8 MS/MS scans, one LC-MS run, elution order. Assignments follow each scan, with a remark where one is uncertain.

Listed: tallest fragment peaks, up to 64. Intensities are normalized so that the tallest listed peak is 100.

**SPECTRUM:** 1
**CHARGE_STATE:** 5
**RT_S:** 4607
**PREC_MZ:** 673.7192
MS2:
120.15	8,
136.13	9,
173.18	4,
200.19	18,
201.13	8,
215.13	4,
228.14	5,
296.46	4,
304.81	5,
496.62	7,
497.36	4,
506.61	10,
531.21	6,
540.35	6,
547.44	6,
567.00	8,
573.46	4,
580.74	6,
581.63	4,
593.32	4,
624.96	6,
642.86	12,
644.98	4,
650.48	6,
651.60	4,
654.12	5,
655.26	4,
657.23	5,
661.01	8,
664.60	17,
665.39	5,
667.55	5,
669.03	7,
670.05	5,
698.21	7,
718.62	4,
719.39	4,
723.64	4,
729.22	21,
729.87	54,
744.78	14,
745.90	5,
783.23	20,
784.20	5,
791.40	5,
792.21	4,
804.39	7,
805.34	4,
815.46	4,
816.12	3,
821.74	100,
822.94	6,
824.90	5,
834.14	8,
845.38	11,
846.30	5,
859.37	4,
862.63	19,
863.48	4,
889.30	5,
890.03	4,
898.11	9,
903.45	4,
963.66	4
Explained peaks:
| m/z | ion |
|---|---|
| 783.23 | y12++ |
| 898.11 | y14++ +QT |
| 963.66 | y15++ +M |
| 642.86 | y15+++ |
| 698.21 | b6 |
| 845.38 | b7 +F |
| 120.15 | imm F |
| 136.13 | imm Y |
| 846.30 | b7 13C |
Putative peptide: LRPEDSFM(+15.99)SVYPMQTEHHQTPLDYNRR picked at isotope +1 (80%) or LRPEDSFMSVYPM(+15.99)QTEHHQTPLDYNRR picked at isotope +1 (20%)
Localization is not certain.

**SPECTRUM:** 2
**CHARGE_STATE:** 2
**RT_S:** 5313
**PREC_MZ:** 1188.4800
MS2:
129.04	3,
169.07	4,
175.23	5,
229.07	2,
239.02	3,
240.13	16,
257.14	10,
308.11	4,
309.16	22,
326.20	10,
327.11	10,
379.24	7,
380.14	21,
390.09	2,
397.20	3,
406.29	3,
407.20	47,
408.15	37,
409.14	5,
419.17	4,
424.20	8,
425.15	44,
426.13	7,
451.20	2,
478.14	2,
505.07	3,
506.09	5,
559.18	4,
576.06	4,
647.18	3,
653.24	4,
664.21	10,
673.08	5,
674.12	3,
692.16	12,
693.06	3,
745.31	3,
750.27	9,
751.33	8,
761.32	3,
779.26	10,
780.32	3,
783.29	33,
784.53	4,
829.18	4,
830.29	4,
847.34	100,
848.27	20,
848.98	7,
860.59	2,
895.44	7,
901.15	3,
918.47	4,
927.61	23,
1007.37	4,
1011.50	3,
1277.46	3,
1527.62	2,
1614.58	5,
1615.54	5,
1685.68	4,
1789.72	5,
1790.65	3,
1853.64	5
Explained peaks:
| m/z | ion |
|---|---|
| 175.23 | y1 +R |
| 419.17 | y3 +ED |
| 653.24 | y5 +SM(+15.99) |
| 750.27 | y6 +P |
| 847.34 | y7 +P |
| 1277.46 | y11 |
| 1527.62 | y13 +SY |
| 1614.58 | y14 +S |
| 1685.68 | y15 +A |
| 1853.64 | y17 +PA |
| 927.61 | y17++ |
| 257.14 | b2 +QQ |
| 424.20 | b3 +S(+79.97) |
| 829.18 | y7-H2O |
| 1011.50 | y19-H3PO4++ |
| 239.02 | b2-H2O |
| 240.13 | b2-NH3 |
| 326.20 | b3-H3PO4 |
| 407.20 | b3-NH3 |
| 425.15 | b4-H3PO4 |
| 505.07 | b4-H2O |
| 506.09 | b4-NH3 |
| 673.08 | b6-H2O |
| 664.21 | b7-H3PO4 |
| 745.31 | b7-NH3 |
| 229.07 | a2 |
| 426.13 | b4-H3PO4 13C |
| 848.27 | y7 13C |
| 1615.54 | y14 13C |
Putative peptide: QQS(+79.97)VPAASSYDSPMPPSM(+15.99)EDR (99%)
Mods: phosphorylation on S3 and oxidation on M18
Matched intensity: 59%
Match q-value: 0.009

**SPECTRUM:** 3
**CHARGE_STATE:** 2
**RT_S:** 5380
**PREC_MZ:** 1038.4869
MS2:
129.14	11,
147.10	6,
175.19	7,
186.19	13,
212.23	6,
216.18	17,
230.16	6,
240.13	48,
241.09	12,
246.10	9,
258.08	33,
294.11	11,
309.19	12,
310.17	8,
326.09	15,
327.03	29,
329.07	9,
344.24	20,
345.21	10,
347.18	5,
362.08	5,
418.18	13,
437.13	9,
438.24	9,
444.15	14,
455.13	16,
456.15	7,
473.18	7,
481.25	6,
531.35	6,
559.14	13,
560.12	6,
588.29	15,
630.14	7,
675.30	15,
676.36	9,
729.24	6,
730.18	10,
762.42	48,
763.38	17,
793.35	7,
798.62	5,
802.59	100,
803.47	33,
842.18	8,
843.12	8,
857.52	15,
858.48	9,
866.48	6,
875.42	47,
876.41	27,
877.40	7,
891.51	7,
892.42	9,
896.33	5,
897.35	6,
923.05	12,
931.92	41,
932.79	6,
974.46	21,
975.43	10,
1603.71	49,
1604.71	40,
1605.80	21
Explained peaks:
| m/z | ion |
|---|---|
| 175.19 | y1 +R |
| 246.10 | y2 +A |
| 418.18 | y4 +TA |
| 531.35 | y5 +L |
| 588.29 | y6 +G |
| 675.30 | y7 +S |
| 762.42 | y8 +S |
| 875.42 | y9 +L |
| 974.46 | y10 +V |
| 1603.71 | y16 |
| 802.59 | y16++ |
| 866.48 | y17++ +Q |
| 258.08 | b2 +EQ |
| 473.18 | b4 +SQ |
| 730.18 | b6 +PC(+57.02) |
| 793.35 | y16-H2O++ |
| 240.13 | b2-H2O |
| 327.03 | b3-H2O |
| 455.13 | b4-H2O |
| 230.16 | a2 |
| 857.52 | y9-H2O or y17-H2O++ |
| 763.38 | y8 13C |
| 876.41 | y9 13C |
| 975.43 | y10 13C |
| 1604.71 | y16 13C |
Putative peptide: EQSQPC(+57.02)ADN(+0.98)AVLSSGLTAAR (95%)
Mods: carbamidomethylation on C6 and deamidation on N9
Matched intensity: 59%
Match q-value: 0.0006

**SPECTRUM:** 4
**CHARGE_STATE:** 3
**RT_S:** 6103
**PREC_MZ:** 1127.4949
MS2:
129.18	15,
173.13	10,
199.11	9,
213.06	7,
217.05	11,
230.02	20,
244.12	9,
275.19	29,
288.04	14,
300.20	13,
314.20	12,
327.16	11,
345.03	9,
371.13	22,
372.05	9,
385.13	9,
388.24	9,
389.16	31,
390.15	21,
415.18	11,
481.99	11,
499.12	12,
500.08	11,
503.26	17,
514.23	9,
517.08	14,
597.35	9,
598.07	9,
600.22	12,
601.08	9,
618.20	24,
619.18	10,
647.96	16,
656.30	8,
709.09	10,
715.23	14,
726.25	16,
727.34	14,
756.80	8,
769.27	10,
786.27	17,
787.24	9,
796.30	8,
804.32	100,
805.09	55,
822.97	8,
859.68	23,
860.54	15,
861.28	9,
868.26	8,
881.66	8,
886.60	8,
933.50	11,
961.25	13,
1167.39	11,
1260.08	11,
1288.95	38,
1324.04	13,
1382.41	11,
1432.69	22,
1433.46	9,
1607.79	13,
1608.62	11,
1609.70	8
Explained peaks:
| m/z | ion |
|---|---|
| 275.19 | y2 +KK |
| 503.26 | y4 +LD |
| 933.50 | y7 +EWD |
| 597.35 | y9++ +PY |
| 647.96 | y10++ +T |
| 1607.79 | y13 +PTD |
| 868.26 | y14++ +Q |
| 961.25 | y16++ +GQ |
| 1167.39 | y20++ |
| 1260.08 | y22++ +GE |
| 1324.04 | y24++ +AG |
| 173.13 | b2 +DG |
| 288.04 | b3 +D |
| 389.16 | b4 +T |
| 517.08 | b5 +Q |
| 861.28 | b9 |
| 822.97 | b17++ |
| 886.60 | b18++ +Q |
| 371.13 | b4-H2O |
| 499.12 | b5-H2O |
| 715.23 | b7-H2O |
| 600.22 | b6-H2O or y5-H2O |
| 618.20 | b6 or y5 |
| 786.27 | b8-H2O or y6-H2O |
| 804.32 | y6 or b8 |
| 1288.95 | y23++ or b25++ |
| 1608.62 | y13 13C |
Putative peptide: DGDTQTDAGGEPDSLGQQPTDTPYEWDLDKK picked at isotope +1 (85%)
Mods: none
Matched intensity: 52%

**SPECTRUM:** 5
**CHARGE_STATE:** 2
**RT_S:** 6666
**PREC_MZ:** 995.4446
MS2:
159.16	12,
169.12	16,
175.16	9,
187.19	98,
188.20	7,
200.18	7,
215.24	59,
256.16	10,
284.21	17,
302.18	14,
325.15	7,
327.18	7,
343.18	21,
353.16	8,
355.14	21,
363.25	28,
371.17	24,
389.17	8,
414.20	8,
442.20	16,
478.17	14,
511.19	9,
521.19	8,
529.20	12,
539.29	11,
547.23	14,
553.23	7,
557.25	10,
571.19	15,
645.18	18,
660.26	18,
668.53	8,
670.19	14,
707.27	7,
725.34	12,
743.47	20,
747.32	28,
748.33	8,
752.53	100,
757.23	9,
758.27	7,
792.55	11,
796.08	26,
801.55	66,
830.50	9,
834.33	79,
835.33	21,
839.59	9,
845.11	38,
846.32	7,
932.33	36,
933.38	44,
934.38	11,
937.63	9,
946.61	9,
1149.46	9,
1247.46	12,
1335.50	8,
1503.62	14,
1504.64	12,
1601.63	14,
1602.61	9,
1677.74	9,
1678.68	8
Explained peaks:
| m/z | ion |
|---|---|
| 175.16 | y1 +R |
| 363.25 | y3 +ST |
| 478.17 | y4 +D |
| 645.18 | y5 +S(+79.97) |
| 932.33 | y8 +SSL |
| 1247.46 | y11 +SEV |
| 1601.63 | y14 +PAW |
| 801.55 | y14++ |
| 215.24 | b2 +TI |
| 302.18 | b3 +S |
| 389.17 | b4 +S |
| 557.25 | b6 +PA |
| 743.47 | b7 +W |
| 830.50 | b8 +S |
| 547.23 | y5-H3PO4 |
| 660.26 | y6-H3PO4 |
| 747.32 | y7-H3PO4 |
| 834.33 | y8-H3PO4 |
| 933.38 | y9-H3PO4 |
| 1149.46 | y11-H3PO4 |
| 1335.50 | y12-H3PO4 |
| 668.53 | y12-H3PO4++ |
| 1503.62 | y14-H3PO4 |
| 752.53 | y14-H3PO4++ |
| 792.55 | y14-H2O++ |
| 796.08 | y15-H3PO4++ |
| 1677.74 | y16-H3PO4 |
| 839.59 | y16-H3PO4++ |
| 284.21 | b3-H2O |
| 371.17 | b4-H2O |
| 539.29 | b6-H2O |
| 725.34 | b7-H2O |
| 187.19 | a2 |
| 529.20 | a6 |
| 845.11 | y7 or y15++ |
| 946.61 | precursor-H3PO4++ |
| 159.16 | imm W |
| 748.33 | y7-H3PO4 13C |
| 835.33 | y8-H3PO4 13C |
| 934.38 | y9-H3PO4 13C |
| 1602.61 | y14 13C |
| 1678.68 | y16-H3PO4 13C |
Putative peptide: TISSPAWSEVSSLS(+79.97)DSTR (95%)
Mods: phosphorylation on S14
Matched intensity: 81%
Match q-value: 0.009

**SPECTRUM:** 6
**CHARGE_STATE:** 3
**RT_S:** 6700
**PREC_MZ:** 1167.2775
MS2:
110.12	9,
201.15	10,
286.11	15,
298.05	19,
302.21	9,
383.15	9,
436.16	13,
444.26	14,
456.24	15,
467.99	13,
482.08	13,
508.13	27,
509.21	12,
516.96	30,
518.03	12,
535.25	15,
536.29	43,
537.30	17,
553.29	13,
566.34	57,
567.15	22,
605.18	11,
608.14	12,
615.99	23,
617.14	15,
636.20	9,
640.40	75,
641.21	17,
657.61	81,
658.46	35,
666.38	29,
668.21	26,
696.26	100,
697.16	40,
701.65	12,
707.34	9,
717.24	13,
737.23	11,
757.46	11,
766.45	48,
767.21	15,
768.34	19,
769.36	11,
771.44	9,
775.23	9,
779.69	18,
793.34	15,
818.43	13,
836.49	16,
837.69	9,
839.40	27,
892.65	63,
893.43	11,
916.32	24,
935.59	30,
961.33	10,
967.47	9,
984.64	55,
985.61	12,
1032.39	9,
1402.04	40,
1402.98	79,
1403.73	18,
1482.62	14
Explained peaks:
| m/z | ion |
|---|---|
| 456.24 | y4 |
| 640.40 | y6 +PS |
| 768.34 | y7 +K |
| 839.40 | y8 +A |
| 967.47 | y9 +Q |
| 701.65 | y13++ |
| 779.69 | y15++ +GV |
| 892.65 | y17++ +PE |
| 984.64 | y19++ +PS |
| 286.11 | b3 +VDA |
| 536.29 | b5 +LH |
| 696.26 | b6 +C(+57.02) |
| 793.34 | b7 +P |
| 961.33 | b9 +PA |
| 1032.39 | b10 +A |
| 516.96 | b10++ |
| 566.34 | b11++ +V |
| 615.99 | b12++ +V |
| 666.38 | b13++ +T |
| 766.45 | b15++ +VT |
| 935.59 | y28+++ or y18++ |
| 1402.04 | y28++ or y13 |
| 110.12 | imm H |
| 537.30 | b5 13C |
| 641.21 | y6 13C |
| 697.16 | b6 13C |
| 769.36 | y7 13C |
Putative peptide: VDALHC(+57.02)PPAAVVTVTPSPEGVFSSLQAKPSPSPR picked at isotope +1 (99%)
Mods: carbamidomethylation on C6
Matched intensity: 56%
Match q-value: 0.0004

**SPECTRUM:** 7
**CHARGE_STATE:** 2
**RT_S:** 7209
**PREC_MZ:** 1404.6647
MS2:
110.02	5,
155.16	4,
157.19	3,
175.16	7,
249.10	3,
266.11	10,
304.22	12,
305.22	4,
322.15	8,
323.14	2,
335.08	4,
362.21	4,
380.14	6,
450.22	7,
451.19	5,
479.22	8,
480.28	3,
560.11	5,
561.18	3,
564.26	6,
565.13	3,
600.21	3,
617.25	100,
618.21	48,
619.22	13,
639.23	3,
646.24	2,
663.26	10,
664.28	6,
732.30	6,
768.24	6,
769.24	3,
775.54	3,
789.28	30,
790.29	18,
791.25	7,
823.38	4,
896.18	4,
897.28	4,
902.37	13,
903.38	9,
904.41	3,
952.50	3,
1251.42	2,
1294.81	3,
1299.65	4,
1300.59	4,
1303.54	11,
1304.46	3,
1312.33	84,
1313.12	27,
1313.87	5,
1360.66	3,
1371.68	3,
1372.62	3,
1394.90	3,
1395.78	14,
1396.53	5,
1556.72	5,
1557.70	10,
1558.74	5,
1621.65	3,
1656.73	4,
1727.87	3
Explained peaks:
| m/z | ion |
|---|---|
| 175.16 | y1 +R |
| 335.08 | y2 +C(+57.02) |
| 617.25 | y5 +GPQ |
| 732.30 | y6 +D |
| 789.28 | y7 +G |
| 902.37 | y8 +I |
| 1299.65 | y12 |
| 1556.72 | y14 +WA |
| 322.15 | b3 +SPH |
| 450.22 | b4 +Q |
| 564.26 | b5 +N |
| 663.26 | b6 +V |
| 823.38 | b7 +C(+57.02) |
| 952.50 | b8 +E |
| 600.21 | y5-NH3 |
| 304.22 | b3-H2O |
| 646.24 | b6-NH3 |
| 110.02 | imm H |
| 618.21 | y5 13C |
| 790.29 | y7 13C |
| 903.38 | y8 13C |
| 1300.59 | y12 13C |
Putative peptide: SPHQNVC(+57.02)EQAVWALGNIIGDGPQC(+57.02)R picked at isotope +2 (60%) or SPHQNVC(+57.02)EQAVWALGN(+0.98)IIGDGPQC(+57.02)R picked at isotope +1 (30%)
A deamidated peptide is hard to tell from a heavier isotope of the unmodified one.

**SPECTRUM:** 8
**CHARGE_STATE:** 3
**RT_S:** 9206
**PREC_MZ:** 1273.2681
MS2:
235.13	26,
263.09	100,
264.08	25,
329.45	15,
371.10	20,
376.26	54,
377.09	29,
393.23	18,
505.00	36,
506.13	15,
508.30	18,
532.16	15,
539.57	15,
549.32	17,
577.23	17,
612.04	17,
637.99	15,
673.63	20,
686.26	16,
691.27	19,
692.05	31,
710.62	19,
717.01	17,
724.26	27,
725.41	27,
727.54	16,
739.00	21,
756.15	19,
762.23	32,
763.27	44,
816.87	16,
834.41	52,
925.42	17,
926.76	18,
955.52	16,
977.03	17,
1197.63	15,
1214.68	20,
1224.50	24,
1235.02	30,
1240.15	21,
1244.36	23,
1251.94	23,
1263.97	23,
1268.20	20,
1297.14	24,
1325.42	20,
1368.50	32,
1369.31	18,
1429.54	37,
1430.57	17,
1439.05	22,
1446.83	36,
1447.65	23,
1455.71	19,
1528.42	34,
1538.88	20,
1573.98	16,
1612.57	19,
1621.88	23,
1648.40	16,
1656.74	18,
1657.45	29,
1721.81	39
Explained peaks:
| m/z | ion |
|---|---|
| 724.26 | y6 |
| 834.41 | y14++ |
| 955.52 | y16++ +IE |
| 1368.50 | y23++ |
| 1656.74 | y29++ |
| 263.09 | b2 +DF |
| 376.26 | b3 +L |
| 505.00 | b4 +E |
| 691.27 | b6 +AD |
| 762.23 | b7 +A |
| 925.42 | b8 +Y |
| 235.13 | a2 |
| 506.13 | b4 13C |
Putative peptide: DFLEADAYGVSYNM(+15.99)KADIEDELDKTIELFSTEK picked at isotope +2 (70%) or DFLEADAYGVSYN(+0.98)M(+15.99)KADIEDELDKTIELFSTEK picked at isotope +1 (20%)
A deamidated peptide is hard to tell from a heavier isotope of the unmodified one.

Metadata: The digestion used trypsin. How were the ions fragmented? By HCD. Expect fragment mass errors of up to 0.5 m/z.